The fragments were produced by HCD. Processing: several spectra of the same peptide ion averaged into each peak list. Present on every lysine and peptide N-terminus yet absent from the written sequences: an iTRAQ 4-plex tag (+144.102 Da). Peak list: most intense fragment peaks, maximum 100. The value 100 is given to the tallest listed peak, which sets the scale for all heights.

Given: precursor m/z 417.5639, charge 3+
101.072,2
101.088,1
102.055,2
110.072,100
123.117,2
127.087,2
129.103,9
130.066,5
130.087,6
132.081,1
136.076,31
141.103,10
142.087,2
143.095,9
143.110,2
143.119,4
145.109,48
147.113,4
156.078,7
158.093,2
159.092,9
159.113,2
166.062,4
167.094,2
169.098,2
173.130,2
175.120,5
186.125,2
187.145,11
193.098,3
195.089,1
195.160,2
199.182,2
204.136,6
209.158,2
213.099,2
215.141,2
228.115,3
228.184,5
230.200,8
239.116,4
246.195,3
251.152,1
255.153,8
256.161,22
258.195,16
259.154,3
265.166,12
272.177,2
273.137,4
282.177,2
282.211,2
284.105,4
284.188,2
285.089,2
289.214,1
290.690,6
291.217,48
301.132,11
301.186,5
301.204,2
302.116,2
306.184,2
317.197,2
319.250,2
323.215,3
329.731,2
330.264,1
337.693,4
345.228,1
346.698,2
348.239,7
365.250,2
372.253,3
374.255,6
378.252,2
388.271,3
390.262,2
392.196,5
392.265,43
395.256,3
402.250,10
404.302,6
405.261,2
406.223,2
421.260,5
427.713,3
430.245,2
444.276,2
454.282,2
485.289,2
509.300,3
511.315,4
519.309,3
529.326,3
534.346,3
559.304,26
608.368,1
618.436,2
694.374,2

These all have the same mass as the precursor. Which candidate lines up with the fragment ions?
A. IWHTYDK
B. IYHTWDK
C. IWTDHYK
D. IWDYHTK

Candidate D.

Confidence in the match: firm, 99%
Fragment matches: 110.072 (Imm-H), 136.076 (Imm-Y), 145.109 (whole tag), 159.092 (Imm-W), 230.200 (a1), 239.116 (internal HT), 256.161 (y3-H2O++), 258.195 (b1), 265.166 (y3++), 273.137 (internal YH-CO), 291.217 (y1), 301.132 (internal YH), 302.116 (internal WD), 337.693 (y4-H2O++), 346.698 (y4++), 374.255 (y2-H2O), 392.265 (y2), 444.276 (b2), 511.315 (y3-H2O), 529.326 (y3), 559.304 (b3)